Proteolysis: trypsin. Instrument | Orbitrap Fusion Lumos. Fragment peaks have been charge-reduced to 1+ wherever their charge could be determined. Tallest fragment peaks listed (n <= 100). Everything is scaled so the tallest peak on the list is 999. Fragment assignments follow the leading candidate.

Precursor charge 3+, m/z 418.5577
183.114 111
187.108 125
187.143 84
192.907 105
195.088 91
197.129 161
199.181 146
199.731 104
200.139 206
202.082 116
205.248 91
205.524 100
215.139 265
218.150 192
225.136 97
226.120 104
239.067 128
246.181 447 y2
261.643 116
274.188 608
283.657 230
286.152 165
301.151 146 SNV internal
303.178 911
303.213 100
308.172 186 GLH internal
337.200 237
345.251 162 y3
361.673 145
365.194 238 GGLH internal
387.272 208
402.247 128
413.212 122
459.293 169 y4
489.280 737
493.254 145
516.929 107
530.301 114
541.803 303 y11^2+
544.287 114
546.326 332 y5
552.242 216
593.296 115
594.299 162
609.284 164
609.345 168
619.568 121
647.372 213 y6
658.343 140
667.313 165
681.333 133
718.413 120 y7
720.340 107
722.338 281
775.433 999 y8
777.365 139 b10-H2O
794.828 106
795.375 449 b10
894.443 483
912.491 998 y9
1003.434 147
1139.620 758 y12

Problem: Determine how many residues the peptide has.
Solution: Residue count: 14.

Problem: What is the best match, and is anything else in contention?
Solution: GGGGLHGATSNVVK
Estimated probability: 99%
Alternative assignments: none

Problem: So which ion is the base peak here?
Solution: m/z 775.433 is y8: the last 8 residues (GATSNVVK), charge 1+.

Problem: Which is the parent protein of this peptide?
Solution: Uncharacterized protein YBR225W (YBR225W, P38321), residues 175 to 188.

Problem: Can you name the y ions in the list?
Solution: y2, y3, y4, y5, y6, y7, y8, y9, y11 and y12.

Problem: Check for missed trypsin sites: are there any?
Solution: No missed sites.